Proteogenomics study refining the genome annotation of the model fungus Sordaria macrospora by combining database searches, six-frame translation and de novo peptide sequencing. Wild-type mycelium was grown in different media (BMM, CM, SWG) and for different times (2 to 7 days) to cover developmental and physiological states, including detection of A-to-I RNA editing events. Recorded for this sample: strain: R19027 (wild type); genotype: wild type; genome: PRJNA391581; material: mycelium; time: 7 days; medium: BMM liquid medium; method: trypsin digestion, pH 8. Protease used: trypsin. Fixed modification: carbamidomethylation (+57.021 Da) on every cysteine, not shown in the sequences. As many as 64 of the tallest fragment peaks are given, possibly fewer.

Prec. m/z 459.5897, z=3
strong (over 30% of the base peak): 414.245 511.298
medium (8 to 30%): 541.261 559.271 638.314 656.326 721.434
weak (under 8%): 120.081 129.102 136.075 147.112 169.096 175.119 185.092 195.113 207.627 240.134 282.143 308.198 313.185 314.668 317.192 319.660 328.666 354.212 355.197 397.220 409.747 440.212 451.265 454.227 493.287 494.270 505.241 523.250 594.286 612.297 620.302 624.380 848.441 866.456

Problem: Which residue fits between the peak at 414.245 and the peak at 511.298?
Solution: The gap equals 97.053 and corresponds to proline (P), which has a residue mass of 97.053.

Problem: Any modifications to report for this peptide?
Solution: Nope.

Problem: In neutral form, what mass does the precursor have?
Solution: Using (m/z − 1.00728) × 3, the mass is 1375.747 Da.

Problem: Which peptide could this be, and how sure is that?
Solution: SPTTATPPLPPAAR
Match probability: 0.99
Next best: none found

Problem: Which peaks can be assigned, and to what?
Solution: 175.119 is y1 | 317.192 is y3 | 414.245 is y4 | 207.627 is y4²⁺ | 511.298 is y5 | 624.380 is y6 | 721.434 is y7 | 409.747 is y8²⁺ | 185.092 is b2 | 559.271 is b6 | 656.326 is b7 | 866.456 is b9 | 397.220 is y4-NH3 | 494.270 is y5-NH3 | 451.265 is y9-H2O²⁺ | 440.212 is b5-H2O | 541.261 is b6-H2O | 638.314 is b7-H2O | 169.096 is int(PA) | 195.113 is int(PP) | 240.134 is int(PAA) | 308.198 is int(PPL)